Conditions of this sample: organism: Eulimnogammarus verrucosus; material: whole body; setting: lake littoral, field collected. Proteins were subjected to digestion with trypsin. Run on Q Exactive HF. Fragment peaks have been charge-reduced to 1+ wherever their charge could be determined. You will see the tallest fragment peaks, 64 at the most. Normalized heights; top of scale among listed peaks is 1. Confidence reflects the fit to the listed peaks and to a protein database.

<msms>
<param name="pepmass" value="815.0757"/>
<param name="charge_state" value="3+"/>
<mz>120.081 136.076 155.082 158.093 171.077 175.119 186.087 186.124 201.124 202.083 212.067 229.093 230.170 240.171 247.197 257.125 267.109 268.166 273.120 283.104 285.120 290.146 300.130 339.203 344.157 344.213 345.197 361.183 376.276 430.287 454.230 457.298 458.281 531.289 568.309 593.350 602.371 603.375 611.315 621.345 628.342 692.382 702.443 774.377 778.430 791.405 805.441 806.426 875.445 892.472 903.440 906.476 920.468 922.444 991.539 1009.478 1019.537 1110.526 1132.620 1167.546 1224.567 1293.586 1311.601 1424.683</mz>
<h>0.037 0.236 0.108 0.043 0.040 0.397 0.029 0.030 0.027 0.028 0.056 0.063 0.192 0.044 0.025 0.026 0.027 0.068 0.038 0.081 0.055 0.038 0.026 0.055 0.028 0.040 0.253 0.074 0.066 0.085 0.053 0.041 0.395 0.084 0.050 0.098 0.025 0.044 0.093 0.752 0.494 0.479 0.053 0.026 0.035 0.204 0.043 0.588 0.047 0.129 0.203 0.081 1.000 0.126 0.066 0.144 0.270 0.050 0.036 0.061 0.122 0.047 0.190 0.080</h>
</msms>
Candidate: [+229.1629]-DLYANNVLSGGTSMYPGIADR
Chance of being right: 99%
Calculated mass: 2442.2052 Da | Precursor mass error: +0.0 ppm | Share of listed intensity explained: 89% | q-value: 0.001
Assigned peaks: imm. Y (136.076), int(PG) (155.082), y1-NH3 (158.093), y1 (175.119), int(AN) (186.087), int(LS) (201.124), int(SGG) (202.083), int(NN) (229.093), tag ion (230.170), int(PGI) (268.166), y2-NH3 (273.120), y2 (290.146), int(ANN) (300.130), int(PGIA) (339.203), y3-NH3 (344.157), b1 (345.197), y3 (361.183), a2 (430.287), int(PGIAD) (454.230), b2 (458.281), y5 (531.289), a3 (593.350), y6-NH3 (611.315), b3 (621.345), y6 (628.342), b4 (692.382), y7-NH3 (774.377), a5 (778.430), y7 (791.405), b5 (806.426), a6 (892.472), b6-NH3 (903.440), b6 (920.468), y8 (922.444), a7 (991.539), y9 (1009.478), b7 (1019.537), y10 (1110.526), b8 (1132.620), y11 (1167.546), y12 (1224.567), y13-H2O (1293.586), y13 (1311.601), y14 (1424.683)